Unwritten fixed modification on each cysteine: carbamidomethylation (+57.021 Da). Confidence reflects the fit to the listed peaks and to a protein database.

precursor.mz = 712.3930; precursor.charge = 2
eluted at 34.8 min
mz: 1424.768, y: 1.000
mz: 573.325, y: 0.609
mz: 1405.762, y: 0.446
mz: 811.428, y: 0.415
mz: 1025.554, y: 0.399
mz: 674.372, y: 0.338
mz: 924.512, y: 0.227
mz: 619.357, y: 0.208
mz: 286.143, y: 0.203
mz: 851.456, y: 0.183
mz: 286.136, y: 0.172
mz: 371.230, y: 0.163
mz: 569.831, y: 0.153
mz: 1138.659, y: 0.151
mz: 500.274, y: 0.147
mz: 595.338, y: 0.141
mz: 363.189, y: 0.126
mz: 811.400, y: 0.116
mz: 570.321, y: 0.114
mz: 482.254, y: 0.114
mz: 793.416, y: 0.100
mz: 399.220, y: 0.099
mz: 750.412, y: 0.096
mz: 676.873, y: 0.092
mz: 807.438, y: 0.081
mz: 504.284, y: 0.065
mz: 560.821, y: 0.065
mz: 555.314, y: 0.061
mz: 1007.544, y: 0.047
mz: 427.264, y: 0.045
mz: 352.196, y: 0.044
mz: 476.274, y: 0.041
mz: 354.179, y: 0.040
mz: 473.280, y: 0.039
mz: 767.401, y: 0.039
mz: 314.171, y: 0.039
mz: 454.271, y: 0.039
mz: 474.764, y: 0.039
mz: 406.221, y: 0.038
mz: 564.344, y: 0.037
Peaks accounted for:
mz,ion
573.325,y5
811.428,y7
1025.554,y9
674.372,y6
924.512,y8
619.357,y11^2
851.456,b8
286.136,b3
371.230,a4
569.831,y10^2
1138.659,y10
500.274,b5
595.338,b6-18
363.189,y3
482.254,b5-18
793.416,y7-18
399.220,b4
750.412,b7
676.873,y12^2
504.284,y9-18^2
560.821,y10-18^2
555.314,y5-18
1007.544,y9-18
352.196,int(TLH)
476.274,y4
474.764,b9^2
406.221,y7^2
Proposed sequence: ADVITLHTPLTDK - near certain, 99%
PTMs: none
Molecular formula: C63H106N16O21
Explained intensity: 66%
Backbone bonds with an ion: 10 of 12
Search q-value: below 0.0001
Order not shown by the fragments: T11-K13

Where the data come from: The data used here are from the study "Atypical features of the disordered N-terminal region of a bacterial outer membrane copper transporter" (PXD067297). The sample derives from Caulobacter vibrioides NA1000. The peptides result from digestion with trypsin. Analysis was carried out on timsTOF Pro.